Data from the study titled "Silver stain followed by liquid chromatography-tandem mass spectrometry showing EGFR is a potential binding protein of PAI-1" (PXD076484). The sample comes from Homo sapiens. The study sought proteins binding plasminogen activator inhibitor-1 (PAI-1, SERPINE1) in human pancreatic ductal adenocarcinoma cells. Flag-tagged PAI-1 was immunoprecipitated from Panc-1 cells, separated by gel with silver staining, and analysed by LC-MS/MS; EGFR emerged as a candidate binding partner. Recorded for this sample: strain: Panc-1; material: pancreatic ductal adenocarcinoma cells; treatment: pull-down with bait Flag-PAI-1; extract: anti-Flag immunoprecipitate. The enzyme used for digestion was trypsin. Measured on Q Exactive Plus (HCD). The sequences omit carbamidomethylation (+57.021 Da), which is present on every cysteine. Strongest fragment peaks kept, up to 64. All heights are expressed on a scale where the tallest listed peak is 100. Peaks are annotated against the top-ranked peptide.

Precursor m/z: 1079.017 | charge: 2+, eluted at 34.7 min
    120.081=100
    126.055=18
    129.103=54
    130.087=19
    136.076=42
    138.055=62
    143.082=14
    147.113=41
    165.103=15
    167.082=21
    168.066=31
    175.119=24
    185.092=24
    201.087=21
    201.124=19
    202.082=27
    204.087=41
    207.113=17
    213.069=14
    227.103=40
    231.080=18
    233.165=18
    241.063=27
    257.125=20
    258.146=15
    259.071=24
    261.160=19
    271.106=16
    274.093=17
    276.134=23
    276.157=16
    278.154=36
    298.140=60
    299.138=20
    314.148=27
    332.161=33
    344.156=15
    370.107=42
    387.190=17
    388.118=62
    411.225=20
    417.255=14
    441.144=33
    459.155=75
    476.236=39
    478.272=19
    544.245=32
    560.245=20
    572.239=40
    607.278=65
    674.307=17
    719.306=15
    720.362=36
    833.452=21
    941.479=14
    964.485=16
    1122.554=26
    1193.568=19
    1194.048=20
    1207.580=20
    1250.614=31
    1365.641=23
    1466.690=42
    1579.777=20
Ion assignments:
120.081 → Imm-F
129.103 → y1-H2O
130.087 → y1-NH3
143.082 → b2
147.113 → y1
257.125 → b3
258.146 → y2-H2O
276.157 → y2
344.156 → b4
387.190 → y3-H2O
476.236 → y4
560.245 → b6-H2O
607.278 → y5
720.362 → y6
833.452 → y7
964.485 → y8
1122.554 → y10
1250.614 → y12
1365.641 → y13
1466.690 → y14
1579.777 → y15
Assignment: AANSSFLTDGASAMLIMAEEK, secure, 99%
Elemental formula: C91H149N23O33S2 | Matched intensity: 35% | Cleavages seen: 15 of 20 | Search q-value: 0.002